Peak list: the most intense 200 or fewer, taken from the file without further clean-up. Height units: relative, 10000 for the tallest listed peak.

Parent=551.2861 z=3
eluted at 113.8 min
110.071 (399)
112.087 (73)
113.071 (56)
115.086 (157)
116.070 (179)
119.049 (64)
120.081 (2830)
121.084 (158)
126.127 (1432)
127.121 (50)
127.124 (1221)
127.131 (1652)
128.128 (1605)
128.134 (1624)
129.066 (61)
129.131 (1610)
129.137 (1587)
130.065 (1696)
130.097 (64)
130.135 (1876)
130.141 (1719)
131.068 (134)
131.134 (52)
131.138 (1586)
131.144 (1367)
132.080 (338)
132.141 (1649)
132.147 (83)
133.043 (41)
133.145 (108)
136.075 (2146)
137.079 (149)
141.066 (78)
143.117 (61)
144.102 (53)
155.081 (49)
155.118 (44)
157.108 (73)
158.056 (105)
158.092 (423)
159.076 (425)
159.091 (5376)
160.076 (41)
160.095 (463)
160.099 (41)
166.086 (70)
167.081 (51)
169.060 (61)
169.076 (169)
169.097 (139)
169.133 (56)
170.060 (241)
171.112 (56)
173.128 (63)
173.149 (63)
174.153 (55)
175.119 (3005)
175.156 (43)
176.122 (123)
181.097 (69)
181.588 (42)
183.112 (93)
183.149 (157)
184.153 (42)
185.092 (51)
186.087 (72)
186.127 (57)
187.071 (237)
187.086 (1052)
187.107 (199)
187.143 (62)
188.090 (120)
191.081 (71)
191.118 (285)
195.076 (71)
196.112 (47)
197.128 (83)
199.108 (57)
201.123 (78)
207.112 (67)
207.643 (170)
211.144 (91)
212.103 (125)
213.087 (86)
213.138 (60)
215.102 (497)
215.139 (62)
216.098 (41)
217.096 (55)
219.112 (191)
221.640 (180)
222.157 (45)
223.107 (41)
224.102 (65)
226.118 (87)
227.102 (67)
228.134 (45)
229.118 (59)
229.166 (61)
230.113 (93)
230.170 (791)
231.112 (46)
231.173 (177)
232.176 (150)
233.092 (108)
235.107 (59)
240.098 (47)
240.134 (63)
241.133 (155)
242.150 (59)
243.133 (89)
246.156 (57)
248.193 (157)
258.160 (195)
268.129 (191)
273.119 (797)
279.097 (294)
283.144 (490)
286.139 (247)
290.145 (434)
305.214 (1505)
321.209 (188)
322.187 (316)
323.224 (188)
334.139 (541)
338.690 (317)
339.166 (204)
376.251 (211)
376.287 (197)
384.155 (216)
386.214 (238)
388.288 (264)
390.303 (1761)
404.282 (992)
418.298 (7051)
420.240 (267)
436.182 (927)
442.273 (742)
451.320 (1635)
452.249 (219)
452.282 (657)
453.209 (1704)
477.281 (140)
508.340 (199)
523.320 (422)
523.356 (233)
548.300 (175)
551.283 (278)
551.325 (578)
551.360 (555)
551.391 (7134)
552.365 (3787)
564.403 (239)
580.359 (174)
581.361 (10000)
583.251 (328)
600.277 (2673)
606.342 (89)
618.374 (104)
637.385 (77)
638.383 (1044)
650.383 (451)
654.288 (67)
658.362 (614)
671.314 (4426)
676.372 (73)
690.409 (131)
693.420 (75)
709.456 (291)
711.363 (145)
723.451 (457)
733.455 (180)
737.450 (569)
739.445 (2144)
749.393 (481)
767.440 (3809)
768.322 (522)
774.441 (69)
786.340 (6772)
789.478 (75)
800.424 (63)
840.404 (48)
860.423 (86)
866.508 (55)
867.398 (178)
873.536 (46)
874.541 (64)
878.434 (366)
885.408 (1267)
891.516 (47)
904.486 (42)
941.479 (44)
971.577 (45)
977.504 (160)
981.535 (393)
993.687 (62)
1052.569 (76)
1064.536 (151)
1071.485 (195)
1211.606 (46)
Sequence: [+304.2071]-LYWVDAFYDR
Estimated probability: 99%
Mods: a TMTpro tag on the N-terminus
Elemental formula: C74[13C]7H111N15[15N]2O20
Calculated mass: 1650.8367 Da
Cleavages seen: 9 of 9
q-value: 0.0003
Measured neutral mass: 1650.836 Da
Ions assigned: 175.119 y1, 290.145 y2, 453.209 y3, 600.277 y4, 671.314 y5, 786.340 y6, 885.408 y7, 1071.485 y8, 418.298 b1, 581.361 b2, 767.440 b3, 866.508 b4, 981.535 b5, 1052.569 b6, 157.108 y1-18, 158.092 y1-17, 273.119 y2-17, 436.182 y3-17, 583.251 y4-17, 654.288 y5-17, 867.398 y7-18, 390.303 a1, 739.445 a3, 551.283 prec^3+, 159.076 int. DA-28, 187.071 int. DA, 187.107 int. VD-28, 191.118 int. AF-28, 215.102 int. VD, 219.112 int. AF, 279.097 int. YD, 286.139 int. VDA, 334.139 int. DAF, 112.087 immonium R-17, 120.081 immonium F, 136.075 immonium Y, 159.091 immonium W, 305.214 intact tag, 126.127 tag reporter, 127.121 tag reporter, 127.124 tag reporter, 127.131 tag reporter, 128.128 tag reporter, 128.134 tag reporter, 129.131 tag reporter, 129.137 tag reporter, 130.135 tag reporter, 130.141 tag reporter, 131.134 tag reporter, 131.138 tag reporter, 131.144 tag reporter, 132.141 tag reporter, 132.147 tag reporter, 133.145 tag reporter, 121.084 immonium F M+1, 137.079 immonium Y M+1, 160.095 immonium W M+1, 176.122 y1 M+1

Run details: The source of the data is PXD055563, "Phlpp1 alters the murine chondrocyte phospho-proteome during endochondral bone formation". Derived from Mus musculus. Sample details: material: chondrocytes; extract: total protein (unenriched); fraction: 02. The digestion used trypsin. Data acquired on Orbitrap Fusion Lumos.